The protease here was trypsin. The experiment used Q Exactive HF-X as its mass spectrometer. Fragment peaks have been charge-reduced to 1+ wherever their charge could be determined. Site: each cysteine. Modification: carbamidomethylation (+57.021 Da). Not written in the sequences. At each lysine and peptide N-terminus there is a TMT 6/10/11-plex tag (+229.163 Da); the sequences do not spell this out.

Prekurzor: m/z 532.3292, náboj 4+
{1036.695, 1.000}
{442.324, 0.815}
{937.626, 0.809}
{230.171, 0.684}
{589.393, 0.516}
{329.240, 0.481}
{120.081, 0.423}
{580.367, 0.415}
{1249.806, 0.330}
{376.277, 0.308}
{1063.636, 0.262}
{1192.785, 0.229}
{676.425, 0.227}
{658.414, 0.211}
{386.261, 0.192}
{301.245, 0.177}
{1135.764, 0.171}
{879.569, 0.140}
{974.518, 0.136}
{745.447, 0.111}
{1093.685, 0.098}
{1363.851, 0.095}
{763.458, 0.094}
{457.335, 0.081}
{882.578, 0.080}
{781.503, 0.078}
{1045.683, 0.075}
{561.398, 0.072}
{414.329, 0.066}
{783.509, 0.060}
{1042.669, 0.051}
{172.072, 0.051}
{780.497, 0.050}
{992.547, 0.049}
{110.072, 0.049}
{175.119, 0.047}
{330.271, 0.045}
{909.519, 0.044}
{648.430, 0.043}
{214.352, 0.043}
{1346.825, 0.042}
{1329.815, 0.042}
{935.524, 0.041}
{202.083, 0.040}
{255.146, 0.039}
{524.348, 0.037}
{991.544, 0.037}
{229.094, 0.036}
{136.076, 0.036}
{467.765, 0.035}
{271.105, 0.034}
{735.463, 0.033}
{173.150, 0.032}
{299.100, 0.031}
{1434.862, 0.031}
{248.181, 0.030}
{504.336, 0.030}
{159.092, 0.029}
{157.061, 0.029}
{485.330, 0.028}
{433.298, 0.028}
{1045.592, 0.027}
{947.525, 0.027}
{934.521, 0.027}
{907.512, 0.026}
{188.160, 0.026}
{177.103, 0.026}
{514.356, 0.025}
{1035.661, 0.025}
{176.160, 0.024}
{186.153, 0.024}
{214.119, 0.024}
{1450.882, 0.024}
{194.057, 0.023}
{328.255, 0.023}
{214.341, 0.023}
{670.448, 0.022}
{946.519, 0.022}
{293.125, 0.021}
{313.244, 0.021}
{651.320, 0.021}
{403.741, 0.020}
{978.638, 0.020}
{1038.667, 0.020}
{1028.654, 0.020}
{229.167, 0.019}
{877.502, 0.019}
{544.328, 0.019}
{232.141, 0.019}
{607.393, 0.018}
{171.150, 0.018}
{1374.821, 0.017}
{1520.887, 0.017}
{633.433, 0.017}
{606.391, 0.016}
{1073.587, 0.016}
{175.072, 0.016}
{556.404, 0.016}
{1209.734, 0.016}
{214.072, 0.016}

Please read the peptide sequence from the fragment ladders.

The precursor, m/z 532.3292 with charge state 4+, has neutral mass 2125.288 Da.

Starting from water plus a proton (19.018), the y series reads from the C-terminus:
y1 376.277: +357.259 = K(+229.16)
y3 580.367: +204.090 = a mass that would fit F + G
y4 937.626: +357.259 = K(+229.16)
y5 1036.695: +99.069 = V
y6 1135.764: +99.069 = V
y7 1192.785: +57.021 = G
y8 1249.806: +57.021 = G
y9 1363.851: +114.045 = N
y10 1450.882: +87.031 = S
Interval from the last y ion to the full peptide (MH+): 675.41 = residues left unassigned

b series, read from the N-terminus, beginning at a proton (1.007):
b1 329.240: +328.233 = V with the terminal +229.16
b2 442.324: +113.084 = L/I
b3 589.393: +147.069 = F
b4 676.425: +87.032 = S
b5 763.458: +87.033 = S
b6 877.502: +114.044 = N
b7 934.521: +57.019 = G
b8 991.544: +57.023 = G

The steps fix VLFSSNGGVVK<gap 204.090>K, where a mass stands for residues that they leave open. Each L may be isoleucine.

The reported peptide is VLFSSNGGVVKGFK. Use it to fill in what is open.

204.090: GF, 204.090 by calculation
Peptide mass: 2125.287 Da (calculated).

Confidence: 99%
Ions assigned:
376.277: y1
580.367: y3
937.626: y4
1036.695: y5
1135.764: y6
1192.785: y7
1249.806: y8
1363.851: y9
1450.882: y10
329.240: b1
442.324: b2
589.393: b3
676.425: b4
763.458: b5
877.502: b6
934.521: b7
991.544: b8
1346.825: y9-NH3
1520.887: y11-NH3
658.414: b4-H2O
745.447: b5-H2O
974.518: b8-NH3
1073.587: b9-NH3
301.245: a1
414.329: a2
561.398: a3
648.430: a4
735.463: a5
157.061: int(SS-H2O)
172.072: int(NG)
175.072: int(SS)
202.083: int(SN)
214.119: int(GGV)
229.094: int(NGG)
457.335: int(VK)
514.356: int(VKG)
556.404: int(VVK)
120.081: immonium F
230.171: whole tag